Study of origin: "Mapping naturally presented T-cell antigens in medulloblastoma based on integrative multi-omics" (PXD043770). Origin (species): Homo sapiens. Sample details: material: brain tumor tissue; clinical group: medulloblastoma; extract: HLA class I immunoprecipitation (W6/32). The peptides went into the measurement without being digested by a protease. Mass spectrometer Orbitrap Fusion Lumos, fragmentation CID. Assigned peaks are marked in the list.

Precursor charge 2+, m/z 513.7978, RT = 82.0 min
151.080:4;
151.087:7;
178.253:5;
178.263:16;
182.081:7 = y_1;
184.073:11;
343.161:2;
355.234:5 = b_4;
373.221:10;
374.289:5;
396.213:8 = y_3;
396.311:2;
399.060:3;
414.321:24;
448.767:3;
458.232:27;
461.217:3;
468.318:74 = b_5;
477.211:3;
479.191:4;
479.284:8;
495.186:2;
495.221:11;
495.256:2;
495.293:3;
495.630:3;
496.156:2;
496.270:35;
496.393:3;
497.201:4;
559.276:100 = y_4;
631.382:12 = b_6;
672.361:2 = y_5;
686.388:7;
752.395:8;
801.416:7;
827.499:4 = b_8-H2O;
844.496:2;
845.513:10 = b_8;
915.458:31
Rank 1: AVLAIYTIY
Confidence: 0.99
Lower-ranked matches: none found
Chemical formula: C51H79N9O13
Calculated mass: 1025.5797 Da
Measured neutral mass: 1025.581 Da
Stretches of unproven order: A1-A4, T7-I8